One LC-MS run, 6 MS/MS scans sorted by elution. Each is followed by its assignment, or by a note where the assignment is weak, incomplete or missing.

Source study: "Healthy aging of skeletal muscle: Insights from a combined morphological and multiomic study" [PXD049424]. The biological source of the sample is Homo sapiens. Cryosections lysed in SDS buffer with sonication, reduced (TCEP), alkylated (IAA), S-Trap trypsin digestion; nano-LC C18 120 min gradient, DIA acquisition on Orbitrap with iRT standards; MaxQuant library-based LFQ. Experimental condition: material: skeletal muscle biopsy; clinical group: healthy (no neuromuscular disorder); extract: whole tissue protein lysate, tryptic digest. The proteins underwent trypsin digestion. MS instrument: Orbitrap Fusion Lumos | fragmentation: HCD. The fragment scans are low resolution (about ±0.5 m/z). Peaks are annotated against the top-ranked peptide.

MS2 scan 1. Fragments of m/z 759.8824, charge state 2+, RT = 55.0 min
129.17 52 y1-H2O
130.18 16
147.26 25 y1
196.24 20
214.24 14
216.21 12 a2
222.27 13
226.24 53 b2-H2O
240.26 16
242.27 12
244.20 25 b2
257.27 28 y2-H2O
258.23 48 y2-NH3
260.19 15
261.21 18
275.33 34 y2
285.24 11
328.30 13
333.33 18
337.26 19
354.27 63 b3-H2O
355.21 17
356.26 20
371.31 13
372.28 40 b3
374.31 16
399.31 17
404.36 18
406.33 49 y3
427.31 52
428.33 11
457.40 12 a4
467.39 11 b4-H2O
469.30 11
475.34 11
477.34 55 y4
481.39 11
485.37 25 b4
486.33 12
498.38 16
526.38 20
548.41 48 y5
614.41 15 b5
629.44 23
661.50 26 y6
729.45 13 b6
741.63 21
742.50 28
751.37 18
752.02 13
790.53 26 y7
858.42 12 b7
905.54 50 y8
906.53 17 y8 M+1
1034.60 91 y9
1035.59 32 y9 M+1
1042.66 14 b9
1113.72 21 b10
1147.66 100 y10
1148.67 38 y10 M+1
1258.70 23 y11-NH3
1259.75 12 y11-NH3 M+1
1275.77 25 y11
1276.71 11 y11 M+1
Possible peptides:
#1 (fo)-SKQLEDELAAMQK (prob. 0.80)
#2 S(fo)KQLEDELAAMQK (prob. 0.10)
Localization is not certain.

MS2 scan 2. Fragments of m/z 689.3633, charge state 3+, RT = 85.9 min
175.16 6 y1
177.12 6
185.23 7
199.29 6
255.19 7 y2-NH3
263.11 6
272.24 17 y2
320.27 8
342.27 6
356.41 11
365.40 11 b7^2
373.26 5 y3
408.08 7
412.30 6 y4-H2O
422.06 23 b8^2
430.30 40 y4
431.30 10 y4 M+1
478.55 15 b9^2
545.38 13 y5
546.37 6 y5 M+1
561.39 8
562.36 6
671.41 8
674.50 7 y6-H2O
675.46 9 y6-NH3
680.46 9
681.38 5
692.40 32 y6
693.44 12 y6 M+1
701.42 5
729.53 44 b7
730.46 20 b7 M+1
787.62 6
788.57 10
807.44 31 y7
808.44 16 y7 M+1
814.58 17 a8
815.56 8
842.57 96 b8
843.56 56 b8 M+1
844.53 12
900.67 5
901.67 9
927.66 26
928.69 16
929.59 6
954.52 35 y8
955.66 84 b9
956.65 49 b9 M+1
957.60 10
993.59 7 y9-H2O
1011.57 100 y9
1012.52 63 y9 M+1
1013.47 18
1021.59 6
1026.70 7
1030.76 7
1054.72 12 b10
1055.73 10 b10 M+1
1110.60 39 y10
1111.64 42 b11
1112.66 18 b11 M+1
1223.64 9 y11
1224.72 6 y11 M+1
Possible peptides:
#1 RPFGISALIVGFDFDGTPR as its M+1 isotope (prob. 0.80)

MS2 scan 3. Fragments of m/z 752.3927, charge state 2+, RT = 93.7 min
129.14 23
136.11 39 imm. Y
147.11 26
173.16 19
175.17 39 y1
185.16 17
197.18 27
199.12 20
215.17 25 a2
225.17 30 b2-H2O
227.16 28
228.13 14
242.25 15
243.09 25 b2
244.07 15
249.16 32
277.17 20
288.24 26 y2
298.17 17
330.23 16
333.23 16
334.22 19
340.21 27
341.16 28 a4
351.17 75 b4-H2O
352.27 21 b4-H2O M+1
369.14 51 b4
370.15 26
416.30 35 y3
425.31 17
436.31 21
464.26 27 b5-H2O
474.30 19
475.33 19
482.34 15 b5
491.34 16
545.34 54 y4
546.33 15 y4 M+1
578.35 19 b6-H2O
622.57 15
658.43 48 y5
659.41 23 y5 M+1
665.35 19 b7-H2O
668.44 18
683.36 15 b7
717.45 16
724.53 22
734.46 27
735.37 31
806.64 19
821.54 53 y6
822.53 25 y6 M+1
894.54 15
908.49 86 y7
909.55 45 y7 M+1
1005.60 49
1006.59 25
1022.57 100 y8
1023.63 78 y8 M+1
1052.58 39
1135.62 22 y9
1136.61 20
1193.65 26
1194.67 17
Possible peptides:
#1 ELGS(-h2o)LNSYLEQLR (prob. 0.75)
#2 E(-h2o)LGSLNSYLEQLR (prob. 0.15)
Localization is not certain.

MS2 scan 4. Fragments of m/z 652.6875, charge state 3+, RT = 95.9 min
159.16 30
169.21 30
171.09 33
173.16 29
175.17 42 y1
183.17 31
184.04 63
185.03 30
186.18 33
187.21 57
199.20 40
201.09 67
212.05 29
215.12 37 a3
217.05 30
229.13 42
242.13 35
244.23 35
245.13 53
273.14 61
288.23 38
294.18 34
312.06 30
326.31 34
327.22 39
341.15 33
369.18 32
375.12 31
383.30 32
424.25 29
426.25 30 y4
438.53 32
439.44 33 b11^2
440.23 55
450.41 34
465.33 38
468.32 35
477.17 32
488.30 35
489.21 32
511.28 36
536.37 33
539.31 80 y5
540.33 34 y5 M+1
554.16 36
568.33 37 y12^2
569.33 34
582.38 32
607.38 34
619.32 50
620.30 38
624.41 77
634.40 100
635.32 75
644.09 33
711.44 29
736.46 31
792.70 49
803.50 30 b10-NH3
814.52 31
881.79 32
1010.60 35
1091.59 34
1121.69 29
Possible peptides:
#1 AGNPGTPGAPGLKGSPGLPGPR as its M+1 isotope (prob. 0.20)
#2 MILKPKDGNIEEVNSLR (prob. 0.10)
#3 AGN(deam)PGTPGAPGLKGSPGLPGPR (prob. 0.05)

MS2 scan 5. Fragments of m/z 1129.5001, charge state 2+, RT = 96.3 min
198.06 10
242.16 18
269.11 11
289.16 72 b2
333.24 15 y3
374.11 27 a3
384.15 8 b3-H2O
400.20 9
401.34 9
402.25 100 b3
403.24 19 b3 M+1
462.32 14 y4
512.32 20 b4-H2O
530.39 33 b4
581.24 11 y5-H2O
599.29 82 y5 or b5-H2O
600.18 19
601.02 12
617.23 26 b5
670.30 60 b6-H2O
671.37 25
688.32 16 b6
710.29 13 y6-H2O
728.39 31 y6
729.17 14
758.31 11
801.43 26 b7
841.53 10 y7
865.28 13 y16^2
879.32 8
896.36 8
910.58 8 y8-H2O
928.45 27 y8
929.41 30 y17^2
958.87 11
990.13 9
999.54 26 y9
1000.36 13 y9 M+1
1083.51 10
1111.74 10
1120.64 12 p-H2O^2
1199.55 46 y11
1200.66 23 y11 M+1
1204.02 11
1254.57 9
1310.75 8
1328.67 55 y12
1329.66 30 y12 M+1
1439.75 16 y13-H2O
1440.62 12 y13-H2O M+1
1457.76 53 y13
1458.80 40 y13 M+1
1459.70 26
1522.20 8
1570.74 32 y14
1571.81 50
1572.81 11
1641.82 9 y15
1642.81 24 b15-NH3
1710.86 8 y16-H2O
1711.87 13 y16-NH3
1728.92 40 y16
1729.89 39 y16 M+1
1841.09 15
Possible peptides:
#1 (fo)-MELQSALEEAEASLEHEEGK (prob. 0.85)
Mods: formylation on the N-terminus
Calculated mass: 2257.0056 Da
Cleavages seen: 14 of 19

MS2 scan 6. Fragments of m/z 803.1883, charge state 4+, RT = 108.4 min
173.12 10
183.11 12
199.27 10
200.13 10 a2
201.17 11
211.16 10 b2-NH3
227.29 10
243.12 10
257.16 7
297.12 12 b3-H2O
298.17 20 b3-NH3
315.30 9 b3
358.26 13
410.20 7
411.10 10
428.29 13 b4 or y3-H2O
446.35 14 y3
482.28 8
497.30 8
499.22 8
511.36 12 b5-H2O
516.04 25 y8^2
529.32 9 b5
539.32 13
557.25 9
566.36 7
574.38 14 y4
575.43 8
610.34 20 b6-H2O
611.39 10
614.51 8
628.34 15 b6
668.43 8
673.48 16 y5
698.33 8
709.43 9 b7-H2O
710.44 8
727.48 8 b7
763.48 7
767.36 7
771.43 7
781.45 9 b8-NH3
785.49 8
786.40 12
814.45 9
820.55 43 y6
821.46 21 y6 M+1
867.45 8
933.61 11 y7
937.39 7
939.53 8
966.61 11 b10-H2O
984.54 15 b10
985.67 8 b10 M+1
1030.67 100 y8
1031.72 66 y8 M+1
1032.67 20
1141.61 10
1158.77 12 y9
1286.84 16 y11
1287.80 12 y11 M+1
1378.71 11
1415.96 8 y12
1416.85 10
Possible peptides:
#1 LNSLTVVAGEPAELQASIEGAQPIFVQWLK as its M+1 isotope (prob. 0.98)
Mods: none
Calculated mass: 3207.7180 Da
Cleavages seen: 14 of 29